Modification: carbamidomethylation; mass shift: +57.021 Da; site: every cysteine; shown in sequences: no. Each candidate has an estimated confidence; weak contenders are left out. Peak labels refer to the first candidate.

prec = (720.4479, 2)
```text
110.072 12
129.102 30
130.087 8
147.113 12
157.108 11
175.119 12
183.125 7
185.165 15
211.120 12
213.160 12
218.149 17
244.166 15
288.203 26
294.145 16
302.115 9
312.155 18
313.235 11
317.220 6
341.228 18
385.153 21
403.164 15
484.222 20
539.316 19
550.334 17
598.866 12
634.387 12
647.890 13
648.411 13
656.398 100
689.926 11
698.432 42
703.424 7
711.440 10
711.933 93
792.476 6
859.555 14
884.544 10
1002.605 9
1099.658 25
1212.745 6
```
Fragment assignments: y1 +K 147.113, y2 +P 244.166, y5 +PPT 539.316, y7 +PR 792.476, y9 +PL 1002.605, y10 +P 1099.658, y10 2+ 550.334, y11 +L 1212.745, b3 +RAL 341.228, b6 +PPL 648.411, b11 2+ 598.866, y1-H2O 129.102, y1-NH3 130.087, b2-NH3 211.120, b8-NH3 884.544, a3 313.235, p-H2O 2+ 711.440, p-NH3 2+ 711.933
Candidate: RALPPLPRPPTPK
Confidence in the match: 99%
Modifications: none; Formula: C67H114N20O15; Calculated mass: 1438.8773 Da; Error: +2.8 ppm; Explained intensity: 44%; From protein: NAD-dependent protein deacylase sirtuin-6 (SIRT6, Q8N6T7); Residues: 284-296; Species: Homo sapiens; Cleavage: one end was not made by the enzyme; Order not shown by the fragments: R1-A2, P5-L6, P7-R8, P9-T11

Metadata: Taxon: Homo sapiens. Experimental condition: strain: HEK293T; material: cells; treatment: paclitaxel (mitotic arrest); time: mitosis; medium: DMEM with 10% fetal bovine serum; extract: anti-FLAG immunoprecipitation, in-gel digest. Proteolytic enzyme: trypsin. Spectra were acquired by HCD fragmentation; the instrument was Q Exactive HF.